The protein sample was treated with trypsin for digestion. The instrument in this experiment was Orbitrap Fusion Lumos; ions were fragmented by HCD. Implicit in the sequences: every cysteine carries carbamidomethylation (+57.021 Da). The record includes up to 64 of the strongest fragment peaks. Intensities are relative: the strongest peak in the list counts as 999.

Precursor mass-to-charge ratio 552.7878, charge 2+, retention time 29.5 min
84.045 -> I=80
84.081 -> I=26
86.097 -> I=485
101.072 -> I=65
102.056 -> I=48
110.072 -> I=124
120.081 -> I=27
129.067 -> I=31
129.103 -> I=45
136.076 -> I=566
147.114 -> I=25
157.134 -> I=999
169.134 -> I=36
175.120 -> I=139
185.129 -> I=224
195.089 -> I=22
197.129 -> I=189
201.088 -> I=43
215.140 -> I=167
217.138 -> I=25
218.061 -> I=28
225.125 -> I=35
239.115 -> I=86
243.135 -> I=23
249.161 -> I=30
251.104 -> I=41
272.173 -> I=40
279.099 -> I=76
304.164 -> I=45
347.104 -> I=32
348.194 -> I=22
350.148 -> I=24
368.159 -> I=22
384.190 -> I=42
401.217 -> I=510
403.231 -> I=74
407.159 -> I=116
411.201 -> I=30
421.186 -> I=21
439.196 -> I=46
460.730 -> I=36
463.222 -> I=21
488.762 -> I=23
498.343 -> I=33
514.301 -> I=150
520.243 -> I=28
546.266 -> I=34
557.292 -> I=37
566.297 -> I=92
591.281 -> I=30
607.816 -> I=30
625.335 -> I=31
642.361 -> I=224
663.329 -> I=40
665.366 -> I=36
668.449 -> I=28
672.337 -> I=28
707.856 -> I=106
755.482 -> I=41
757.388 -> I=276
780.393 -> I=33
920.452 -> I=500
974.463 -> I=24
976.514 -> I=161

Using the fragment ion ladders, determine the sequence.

A precursor at m/z 552.7878 with charge 2+ means a neutral mass of 1103.561 Da.

y series (read from the C-terminus; start 19.018, water plus a proton):
y1 175.120: +156.102 = R
y2 304.164: +129.044 = E
y3 401.217: +97.053 = P
y4 514.301: +113.084 = L/I
y5 642.361: +128.060 = Q
y6 757.388: +115.027 = D
y7 920.452: +163.064 = Y
The whole peptide (MH+) lies 184.12 above the last y ion, matching a gap consistent with A + L/I

b ladder, read from the N-terminal end, beginning with a proton (1.007):
b2 185.129: +184.122 = a gap consistent with A + L/I
b3 348.194: +163.065 = Y
b4 463.222: +115.028 = D
b5 591.281: +128.059 = Q

So far the sequence reads [184.122]YDQLPER, with masses in place of the unread parts. Read L as L or I.

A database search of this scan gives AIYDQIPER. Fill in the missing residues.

AI weighs 184.121, for the gap of 184.122.
The peptide's calculated mass is 1103.561 Da.

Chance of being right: 99%
Ion assignments:
84.05: imm. E-18
86.10: imm. L/I
101.07: imm. Q
102.06: imm. E
136.08: imm. Y
157.13: a2
175.12: y1
185.13: b2
251.10: internal-YD-28
279.10: internal-YD
304.16: y2
348.19: b3
384.19: y3-17
401.22: y3
407.16: internal-YDQ
460.73: y7^2
463.22: b4
514.30: y4
520.24: internal-IYDQ
591.28: b5
625.34: y5-17
642.36: y5
757.39: y6
920.45: y7
Likely also present: CGESGILLPR (2+), giving b2 218.06, y2 272.17, b3 347.10, y4 498.34, y6 668.45, y7 755.48